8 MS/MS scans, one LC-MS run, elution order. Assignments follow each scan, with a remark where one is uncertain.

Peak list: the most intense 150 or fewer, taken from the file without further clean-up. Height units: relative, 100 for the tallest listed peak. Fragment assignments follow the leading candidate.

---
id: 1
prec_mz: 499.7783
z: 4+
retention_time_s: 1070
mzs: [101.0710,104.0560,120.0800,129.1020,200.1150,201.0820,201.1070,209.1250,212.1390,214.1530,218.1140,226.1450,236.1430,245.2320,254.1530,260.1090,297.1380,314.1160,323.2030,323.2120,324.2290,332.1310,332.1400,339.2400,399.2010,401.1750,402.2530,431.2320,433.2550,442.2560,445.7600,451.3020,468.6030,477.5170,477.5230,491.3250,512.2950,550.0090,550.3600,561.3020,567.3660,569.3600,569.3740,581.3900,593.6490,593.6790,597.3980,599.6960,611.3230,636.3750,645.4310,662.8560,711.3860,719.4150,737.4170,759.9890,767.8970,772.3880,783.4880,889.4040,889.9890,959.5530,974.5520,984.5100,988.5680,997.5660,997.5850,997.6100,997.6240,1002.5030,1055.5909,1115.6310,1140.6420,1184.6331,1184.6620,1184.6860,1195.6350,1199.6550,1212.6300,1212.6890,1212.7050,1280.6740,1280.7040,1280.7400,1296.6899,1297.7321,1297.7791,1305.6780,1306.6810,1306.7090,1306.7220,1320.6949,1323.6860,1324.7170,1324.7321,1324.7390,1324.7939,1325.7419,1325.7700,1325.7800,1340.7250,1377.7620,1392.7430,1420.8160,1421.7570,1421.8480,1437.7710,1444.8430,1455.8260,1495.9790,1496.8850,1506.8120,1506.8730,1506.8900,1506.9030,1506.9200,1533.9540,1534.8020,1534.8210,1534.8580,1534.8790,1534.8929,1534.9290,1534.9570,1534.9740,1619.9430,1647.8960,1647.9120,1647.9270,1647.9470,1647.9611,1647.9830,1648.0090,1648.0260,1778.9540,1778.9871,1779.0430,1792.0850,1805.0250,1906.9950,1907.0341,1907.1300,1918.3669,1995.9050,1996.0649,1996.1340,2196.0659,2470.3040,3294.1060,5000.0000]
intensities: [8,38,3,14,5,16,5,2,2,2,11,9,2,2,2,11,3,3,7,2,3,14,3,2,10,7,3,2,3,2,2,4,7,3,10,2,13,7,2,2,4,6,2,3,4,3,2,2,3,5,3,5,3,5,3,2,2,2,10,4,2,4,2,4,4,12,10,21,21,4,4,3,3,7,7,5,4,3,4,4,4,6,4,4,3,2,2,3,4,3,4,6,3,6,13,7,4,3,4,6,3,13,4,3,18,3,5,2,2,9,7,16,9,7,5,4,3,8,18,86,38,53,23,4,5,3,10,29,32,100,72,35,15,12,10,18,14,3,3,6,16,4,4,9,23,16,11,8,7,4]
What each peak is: 218.1140 (y2), 323.2030 (b3), 433.2550 (b8++), 1324.7170 (b12), 662.8560 (b12++), 1421.7570 (b13), 711.3860 (b13++), 1534.8580 (b14), 512.2950 (b14+++), 1647.9470 (b15), 1778.9871 (b16), 889.9890 (b16++), 1907.0341 (b17), 332.1310 (y3-NH3), 402.2530 (b4-H2O), 1306.7090 (b12-H2O), 1619.9430 (a15), 324.2290 (int PLL), 101.0710 (immonium Q)
Possible identities:
- PPKPVSKMRMATPLLMQA - very likely, 90%
Species: Homo sapiens
Residues the ladder does not order: P1-K3, P4-M8, R9-T12

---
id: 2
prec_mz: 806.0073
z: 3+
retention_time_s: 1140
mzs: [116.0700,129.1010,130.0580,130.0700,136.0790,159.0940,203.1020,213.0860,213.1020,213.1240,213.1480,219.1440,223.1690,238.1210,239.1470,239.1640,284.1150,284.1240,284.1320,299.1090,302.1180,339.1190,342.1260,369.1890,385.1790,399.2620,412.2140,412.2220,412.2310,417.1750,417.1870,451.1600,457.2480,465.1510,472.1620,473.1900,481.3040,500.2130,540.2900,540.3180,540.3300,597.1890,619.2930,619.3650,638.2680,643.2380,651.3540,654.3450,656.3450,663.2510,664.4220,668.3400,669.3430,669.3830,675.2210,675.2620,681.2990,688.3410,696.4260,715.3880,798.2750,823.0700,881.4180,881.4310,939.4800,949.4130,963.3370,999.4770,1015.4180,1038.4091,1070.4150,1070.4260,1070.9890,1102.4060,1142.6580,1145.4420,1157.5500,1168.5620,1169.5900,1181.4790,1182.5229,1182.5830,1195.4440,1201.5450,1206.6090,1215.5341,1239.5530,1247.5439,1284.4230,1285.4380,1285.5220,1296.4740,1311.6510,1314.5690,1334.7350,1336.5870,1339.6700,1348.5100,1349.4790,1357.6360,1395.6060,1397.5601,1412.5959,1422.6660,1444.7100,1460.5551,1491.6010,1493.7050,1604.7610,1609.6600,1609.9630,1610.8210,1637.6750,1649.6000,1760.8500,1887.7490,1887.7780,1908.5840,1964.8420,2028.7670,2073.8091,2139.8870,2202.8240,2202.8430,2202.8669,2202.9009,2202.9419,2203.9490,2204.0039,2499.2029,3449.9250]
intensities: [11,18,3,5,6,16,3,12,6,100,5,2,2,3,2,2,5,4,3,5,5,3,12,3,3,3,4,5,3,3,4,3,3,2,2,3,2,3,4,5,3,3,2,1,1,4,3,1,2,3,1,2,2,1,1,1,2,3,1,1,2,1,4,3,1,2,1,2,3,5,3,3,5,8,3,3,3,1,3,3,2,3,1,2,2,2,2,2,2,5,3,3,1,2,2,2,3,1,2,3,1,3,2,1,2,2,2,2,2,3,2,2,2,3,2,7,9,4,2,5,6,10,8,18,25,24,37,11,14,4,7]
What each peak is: 116.0700 (y1), 213.1240 (y2), 1349.4790 (y11), 213.0860 (b2), 284.1240 (b3), 412.2220 (b4), 540.3180 (b5), 881.4310 (b8), 1182.5229 (b10), 619.3650 (b6-H2O), 342.1260 (int PED), 643.2380 (int PEDWD), 159.0940 (immonium W)
Possible identities:
- PDAKKPEDWDEEM(ox)DGEWEPP - very likely, 85%
Species: Homo sapiens
Residues the ladder does not order: P1-D2, P6-D8, E11-E18

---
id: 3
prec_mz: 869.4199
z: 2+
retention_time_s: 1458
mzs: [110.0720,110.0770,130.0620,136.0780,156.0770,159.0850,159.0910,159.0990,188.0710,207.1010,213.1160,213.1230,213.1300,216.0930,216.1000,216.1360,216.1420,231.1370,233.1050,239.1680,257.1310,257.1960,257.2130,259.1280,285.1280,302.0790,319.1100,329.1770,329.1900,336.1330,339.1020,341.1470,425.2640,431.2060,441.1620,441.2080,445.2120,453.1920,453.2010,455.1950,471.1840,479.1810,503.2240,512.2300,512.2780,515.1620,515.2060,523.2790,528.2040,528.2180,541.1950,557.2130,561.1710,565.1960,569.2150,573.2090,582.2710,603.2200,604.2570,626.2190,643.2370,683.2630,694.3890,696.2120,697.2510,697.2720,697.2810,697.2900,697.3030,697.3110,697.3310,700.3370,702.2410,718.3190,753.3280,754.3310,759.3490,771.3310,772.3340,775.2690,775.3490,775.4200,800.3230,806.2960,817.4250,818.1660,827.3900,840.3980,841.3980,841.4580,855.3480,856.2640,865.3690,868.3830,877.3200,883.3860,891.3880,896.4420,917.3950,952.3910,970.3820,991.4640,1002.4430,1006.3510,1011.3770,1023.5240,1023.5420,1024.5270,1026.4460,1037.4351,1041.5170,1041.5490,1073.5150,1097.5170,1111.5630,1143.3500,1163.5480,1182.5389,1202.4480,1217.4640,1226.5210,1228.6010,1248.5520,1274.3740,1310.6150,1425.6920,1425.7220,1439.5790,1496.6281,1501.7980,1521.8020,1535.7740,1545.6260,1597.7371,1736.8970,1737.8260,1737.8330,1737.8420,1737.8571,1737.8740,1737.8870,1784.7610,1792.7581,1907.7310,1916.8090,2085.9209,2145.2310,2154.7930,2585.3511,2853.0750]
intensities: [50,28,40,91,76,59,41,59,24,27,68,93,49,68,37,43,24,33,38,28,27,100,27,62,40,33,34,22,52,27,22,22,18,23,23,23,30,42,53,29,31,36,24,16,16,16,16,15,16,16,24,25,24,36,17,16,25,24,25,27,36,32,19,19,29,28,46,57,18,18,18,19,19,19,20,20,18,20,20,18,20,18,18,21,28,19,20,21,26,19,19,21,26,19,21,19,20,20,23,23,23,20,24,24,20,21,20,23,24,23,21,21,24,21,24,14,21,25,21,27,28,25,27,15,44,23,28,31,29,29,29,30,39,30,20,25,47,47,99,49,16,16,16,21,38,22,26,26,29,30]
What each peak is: no ion series assigned
Possible identities: no peptide assigned

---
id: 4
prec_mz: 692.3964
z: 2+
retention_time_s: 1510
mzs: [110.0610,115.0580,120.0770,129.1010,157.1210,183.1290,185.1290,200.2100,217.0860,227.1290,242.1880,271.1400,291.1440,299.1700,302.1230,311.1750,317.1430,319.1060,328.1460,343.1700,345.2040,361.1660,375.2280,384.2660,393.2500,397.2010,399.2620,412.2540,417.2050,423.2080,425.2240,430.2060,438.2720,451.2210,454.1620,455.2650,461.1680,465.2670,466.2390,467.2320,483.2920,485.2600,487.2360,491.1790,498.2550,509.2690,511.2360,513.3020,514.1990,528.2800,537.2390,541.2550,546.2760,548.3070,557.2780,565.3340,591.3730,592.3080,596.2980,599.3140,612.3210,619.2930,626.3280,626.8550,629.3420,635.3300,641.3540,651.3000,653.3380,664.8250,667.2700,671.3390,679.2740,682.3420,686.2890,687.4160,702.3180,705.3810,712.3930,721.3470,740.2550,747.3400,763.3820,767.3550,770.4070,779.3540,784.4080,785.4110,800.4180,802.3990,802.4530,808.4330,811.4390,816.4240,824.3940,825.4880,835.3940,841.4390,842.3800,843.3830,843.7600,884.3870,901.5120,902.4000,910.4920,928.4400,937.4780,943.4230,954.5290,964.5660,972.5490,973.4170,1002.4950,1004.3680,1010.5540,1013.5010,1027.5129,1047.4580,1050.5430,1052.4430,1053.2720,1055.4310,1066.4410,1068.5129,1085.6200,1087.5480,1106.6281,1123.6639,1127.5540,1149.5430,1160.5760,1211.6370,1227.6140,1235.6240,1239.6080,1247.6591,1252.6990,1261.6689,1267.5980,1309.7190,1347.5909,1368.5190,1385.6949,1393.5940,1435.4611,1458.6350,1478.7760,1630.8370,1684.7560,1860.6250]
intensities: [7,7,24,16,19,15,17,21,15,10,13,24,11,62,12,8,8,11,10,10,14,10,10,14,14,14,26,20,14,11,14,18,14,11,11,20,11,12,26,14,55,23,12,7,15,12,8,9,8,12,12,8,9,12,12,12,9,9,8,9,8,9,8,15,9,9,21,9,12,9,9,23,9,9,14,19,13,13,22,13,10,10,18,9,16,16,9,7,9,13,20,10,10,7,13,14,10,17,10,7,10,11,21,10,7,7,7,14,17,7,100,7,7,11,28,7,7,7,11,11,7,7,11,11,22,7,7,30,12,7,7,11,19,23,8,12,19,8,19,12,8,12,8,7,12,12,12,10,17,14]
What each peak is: 687.4160 (y6), 901.5120 (y8), 972.5490 (y9), 1085.6200 (y10), 185.1290 (b2), 299.1700 (b3), 412.2540 (b4), 483.2920 (b5), 825.4880 (b8), 1010.5540 (b10), 1123.6639 (b11), 1252.6990 (b12), 626.8550 (b12++), 954.5290 (y9-H2O), 565.3340 (b6-NH3), 1106.6281 (b11-NH3), 384.2660 (a4)
Possible identities:
- LANIAVDKANLEI - near certain, 99%
Species: Homo sapiens
Residues the ladder does not order: L1-A2, V6-D7, A9-N10

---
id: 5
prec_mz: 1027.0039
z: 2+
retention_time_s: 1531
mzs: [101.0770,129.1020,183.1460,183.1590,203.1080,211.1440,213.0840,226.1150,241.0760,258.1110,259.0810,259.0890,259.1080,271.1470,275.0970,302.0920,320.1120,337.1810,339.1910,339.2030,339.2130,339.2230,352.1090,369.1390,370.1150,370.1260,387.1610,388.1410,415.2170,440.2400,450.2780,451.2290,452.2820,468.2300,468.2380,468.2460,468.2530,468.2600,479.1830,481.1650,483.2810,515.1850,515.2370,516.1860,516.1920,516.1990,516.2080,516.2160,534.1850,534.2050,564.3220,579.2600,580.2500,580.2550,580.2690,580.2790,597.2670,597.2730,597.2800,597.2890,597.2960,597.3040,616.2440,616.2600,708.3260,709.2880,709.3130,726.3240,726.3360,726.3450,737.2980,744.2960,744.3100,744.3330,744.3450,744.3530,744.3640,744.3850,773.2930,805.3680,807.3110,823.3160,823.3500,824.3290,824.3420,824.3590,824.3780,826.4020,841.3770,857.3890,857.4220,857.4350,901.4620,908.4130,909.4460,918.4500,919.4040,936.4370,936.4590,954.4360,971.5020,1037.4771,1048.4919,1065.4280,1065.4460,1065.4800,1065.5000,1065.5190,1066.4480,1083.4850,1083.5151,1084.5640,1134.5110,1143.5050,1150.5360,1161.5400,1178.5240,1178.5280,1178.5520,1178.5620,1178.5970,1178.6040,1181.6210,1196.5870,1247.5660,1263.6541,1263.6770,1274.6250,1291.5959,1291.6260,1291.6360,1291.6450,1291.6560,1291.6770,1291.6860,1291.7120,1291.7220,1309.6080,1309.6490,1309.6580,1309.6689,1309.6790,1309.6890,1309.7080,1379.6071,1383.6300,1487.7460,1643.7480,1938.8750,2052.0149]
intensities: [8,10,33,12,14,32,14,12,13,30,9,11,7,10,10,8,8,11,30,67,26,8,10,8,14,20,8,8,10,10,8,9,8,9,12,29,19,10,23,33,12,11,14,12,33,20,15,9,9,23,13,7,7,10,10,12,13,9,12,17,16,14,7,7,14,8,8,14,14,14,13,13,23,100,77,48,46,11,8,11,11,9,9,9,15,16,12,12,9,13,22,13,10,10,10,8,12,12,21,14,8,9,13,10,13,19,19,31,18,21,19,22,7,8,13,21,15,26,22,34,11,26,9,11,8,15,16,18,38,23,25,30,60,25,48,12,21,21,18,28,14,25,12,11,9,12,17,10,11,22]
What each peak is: 534.2050 (y4), 744.3450 (y6), 857.4220 (y7), 226.1150 (b2), 468.2530 (b4), 597.2960 (b5), 726.3450 (b6), 841.3770 (b7), 954.4360 (b8), 1083.4850 (b9), 1196.5870 (b10), 1309.6580 (b11), 259.0890 (y2-H2O), 388.1410 (y3-H2O), 516.1920 (y4-H2O), 726.3360 (y6-H2O), 1309.6490 (y11-H2O), 337.1810 (b3-NH3), 451.2290 (b4-NH3), 580.2790 (b5-NH3), 708.3260 (b6-H2O), 709.3130 (b6-NH3), 823.3500 (b7-H2O), 824.3420 (b7-NH3), 936.4370 (b8-H2O), 1065.4800 (b9-H2O), 1066.4480 (b9-NH3), 1178.5620 (b10-H2O), 1291.6560 (b11-H2O), 339.2030 (int PIQ), 452.2820 (int IPIQ), 468.2460 (int PIQE), 597.2890 (int PIQEE)
Possible identities:
- QPKNEEDIEIIPIQEEE - near certain, 99%
Species: Homo sapiens
Residues the ladder does not order: Q1-P2, K3-N4, P12-I13, Q14-E17

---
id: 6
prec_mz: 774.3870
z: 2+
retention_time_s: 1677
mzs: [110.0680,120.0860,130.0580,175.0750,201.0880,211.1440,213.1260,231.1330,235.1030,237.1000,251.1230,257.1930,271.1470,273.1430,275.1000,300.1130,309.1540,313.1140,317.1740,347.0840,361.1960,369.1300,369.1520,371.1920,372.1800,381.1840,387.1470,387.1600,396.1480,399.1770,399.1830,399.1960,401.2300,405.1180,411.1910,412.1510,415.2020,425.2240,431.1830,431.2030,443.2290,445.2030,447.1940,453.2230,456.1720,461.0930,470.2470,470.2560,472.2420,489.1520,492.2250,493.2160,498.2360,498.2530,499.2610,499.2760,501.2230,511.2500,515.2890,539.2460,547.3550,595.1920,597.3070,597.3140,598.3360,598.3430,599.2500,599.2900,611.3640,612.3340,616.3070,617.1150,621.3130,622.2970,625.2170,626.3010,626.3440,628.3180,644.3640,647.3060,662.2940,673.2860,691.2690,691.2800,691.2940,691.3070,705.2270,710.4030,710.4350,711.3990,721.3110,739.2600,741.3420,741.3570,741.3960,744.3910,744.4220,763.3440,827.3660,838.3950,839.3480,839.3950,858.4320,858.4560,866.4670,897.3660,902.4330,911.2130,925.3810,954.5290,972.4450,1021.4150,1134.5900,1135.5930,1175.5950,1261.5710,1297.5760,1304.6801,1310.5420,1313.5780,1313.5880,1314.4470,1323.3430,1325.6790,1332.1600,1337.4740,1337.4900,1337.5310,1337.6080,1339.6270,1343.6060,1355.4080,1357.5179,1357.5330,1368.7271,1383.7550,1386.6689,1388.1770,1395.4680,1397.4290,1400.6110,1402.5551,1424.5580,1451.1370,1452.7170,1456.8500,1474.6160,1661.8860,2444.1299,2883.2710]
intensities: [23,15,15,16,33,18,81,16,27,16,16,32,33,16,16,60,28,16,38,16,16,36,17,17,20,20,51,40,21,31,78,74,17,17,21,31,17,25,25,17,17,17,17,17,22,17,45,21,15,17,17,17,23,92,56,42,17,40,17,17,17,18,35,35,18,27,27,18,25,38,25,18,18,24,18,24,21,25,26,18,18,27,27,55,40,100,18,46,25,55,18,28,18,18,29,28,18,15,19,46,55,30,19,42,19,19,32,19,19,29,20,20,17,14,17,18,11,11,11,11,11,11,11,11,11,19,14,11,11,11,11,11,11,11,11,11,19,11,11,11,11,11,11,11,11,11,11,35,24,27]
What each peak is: 691.2940 (y7), 399.1830 (b4), 498.2530 (b5), 597.3140 (b6), 710.4030 (b7), 954.5290 (b9), 201.0880 (y2-NH3), 673.2860 (y7-H2O), 381.1840 (b4-H2O), 371.1920 (a4), 470.2560 (a5), 499.2610 (b5 iso1)
Possible identities:
- VPSDVVIFPSSDSQA - very likely, 90%
Species: Homo sapiens
Residues the ladder does not order: V1-D4, S10-A15

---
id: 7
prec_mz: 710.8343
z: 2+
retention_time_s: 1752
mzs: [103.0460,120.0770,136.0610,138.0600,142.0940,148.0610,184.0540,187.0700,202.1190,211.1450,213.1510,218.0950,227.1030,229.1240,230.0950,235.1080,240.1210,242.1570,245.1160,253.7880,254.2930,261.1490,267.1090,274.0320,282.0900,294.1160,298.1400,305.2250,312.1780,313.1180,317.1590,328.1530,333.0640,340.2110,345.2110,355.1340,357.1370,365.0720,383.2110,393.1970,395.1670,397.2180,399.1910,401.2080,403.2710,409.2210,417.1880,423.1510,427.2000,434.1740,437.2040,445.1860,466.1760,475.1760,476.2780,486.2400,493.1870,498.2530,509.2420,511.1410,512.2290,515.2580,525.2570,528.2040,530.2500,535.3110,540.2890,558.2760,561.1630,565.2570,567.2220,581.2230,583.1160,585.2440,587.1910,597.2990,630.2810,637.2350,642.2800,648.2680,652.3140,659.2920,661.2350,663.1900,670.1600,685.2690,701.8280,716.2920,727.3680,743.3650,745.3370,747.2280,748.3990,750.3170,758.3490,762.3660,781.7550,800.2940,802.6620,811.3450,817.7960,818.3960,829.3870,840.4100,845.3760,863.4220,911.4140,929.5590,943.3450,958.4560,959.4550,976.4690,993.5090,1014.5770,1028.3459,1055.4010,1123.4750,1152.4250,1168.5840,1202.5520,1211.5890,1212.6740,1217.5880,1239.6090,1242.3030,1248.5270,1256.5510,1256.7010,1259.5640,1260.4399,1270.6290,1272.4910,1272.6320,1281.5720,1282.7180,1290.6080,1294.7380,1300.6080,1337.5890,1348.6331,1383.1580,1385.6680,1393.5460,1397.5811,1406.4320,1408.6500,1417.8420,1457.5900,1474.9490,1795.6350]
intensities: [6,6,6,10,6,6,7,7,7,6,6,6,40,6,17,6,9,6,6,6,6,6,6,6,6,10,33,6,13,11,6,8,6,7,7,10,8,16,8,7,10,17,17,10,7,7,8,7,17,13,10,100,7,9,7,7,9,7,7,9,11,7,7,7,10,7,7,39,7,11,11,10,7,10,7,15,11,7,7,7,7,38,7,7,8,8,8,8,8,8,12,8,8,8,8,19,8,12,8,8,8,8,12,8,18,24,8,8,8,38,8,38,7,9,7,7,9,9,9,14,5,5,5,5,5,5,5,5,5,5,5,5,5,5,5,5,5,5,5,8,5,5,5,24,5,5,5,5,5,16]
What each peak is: 148.0610 (y1), 445.1860 (y4), 558.2760 (y5), 762.3660 (y7), 659.2920 (b6), 976.4690 (b9), 1202.5520 (b11), 313.1180 (b3-H2O), 528.2040 (b5-H2O), 642.2800 (b6-NH3), 845.3760 (b8-H2O), 958.4560 (b9-H2O), 1256.5510 (b12-NH3), 701.8280 (prec-H2O++), 298.1400 (int PEA), 120.0770 (immonium F), 959.4550 (b9-H2O iso1)
Possible identities:
- TNDSQLGFLPEAE - very likely, 90%
Species: Homo sapiens
Residues the ladder does not order: T1-L6, G7-F8, P10-E11

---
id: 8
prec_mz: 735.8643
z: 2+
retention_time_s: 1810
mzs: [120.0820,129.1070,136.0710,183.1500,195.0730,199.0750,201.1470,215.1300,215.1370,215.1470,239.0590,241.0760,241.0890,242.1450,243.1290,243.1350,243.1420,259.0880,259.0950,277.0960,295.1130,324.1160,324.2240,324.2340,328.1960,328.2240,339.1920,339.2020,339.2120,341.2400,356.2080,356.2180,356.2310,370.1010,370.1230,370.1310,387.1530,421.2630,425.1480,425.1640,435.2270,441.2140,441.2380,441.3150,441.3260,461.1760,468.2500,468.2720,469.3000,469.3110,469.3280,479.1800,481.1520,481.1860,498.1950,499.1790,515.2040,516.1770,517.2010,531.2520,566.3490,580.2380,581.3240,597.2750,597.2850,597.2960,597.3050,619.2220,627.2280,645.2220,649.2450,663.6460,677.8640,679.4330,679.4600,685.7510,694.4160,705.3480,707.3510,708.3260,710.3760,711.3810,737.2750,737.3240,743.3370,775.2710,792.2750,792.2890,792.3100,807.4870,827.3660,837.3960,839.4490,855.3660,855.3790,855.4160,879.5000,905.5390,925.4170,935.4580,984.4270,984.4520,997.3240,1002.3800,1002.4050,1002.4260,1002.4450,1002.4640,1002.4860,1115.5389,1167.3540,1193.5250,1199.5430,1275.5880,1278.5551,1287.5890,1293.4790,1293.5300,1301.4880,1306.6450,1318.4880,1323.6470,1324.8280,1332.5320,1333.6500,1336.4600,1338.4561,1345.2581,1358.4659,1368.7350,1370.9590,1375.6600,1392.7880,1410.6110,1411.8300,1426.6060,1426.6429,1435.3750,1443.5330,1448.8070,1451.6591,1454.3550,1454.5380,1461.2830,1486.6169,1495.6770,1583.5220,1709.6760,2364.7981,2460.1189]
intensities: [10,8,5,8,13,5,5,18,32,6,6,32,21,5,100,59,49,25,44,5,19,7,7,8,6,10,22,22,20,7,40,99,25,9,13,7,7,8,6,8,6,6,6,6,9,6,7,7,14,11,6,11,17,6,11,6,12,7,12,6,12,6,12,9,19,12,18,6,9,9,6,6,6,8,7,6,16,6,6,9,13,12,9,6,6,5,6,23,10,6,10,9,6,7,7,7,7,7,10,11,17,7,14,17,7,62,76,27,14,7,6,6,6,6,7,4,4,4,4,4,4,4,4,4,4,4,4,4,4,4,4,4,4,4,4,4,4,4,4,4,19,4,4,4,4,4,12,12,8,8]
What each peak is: 792.2890 (y6), 1002.4260 (y8), 243.1350 (b2), 356.2180 (b3), 469.3000 (b4), 566.3490 (b5), 679.4330 (b6), 807.4870 (b7), 1323.6470 (b11), 259.0950 (y2-H2O), 775.2710 (y6-NH3), 984.4270 (y8-H2O), 1306.6450 (b11-NH3), 215.1370 (a2), 328.2240 (a3), 339.2020 (int PIQ), 387.1530 (int QEE), 597.2850 (int PIQEE)
Possible identities:
- IEIIPIQEEEEE - near certain, 99%
Species: Homo sapiens
Residues the ladder does not order: I1-E2

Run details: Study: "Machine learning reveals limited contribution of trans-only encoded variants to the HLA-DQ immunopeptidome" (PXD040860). The sample analysed here came from Homo sapiens. Recorded for this sample: run type: fraction series; strain: IHW09031; material: HLA-homozygous B lymphoblastoid cells; medium: RPMI with 15% fetal bovine serum and sodium pyruvate; extract: HLA-DQ-bound peptides (SPVL3 antibody affinity eluate); fraction: RP-HPLC fraction 22. Enzyme: none (no digestion step). These spectra were measured on TripleTOF 5600.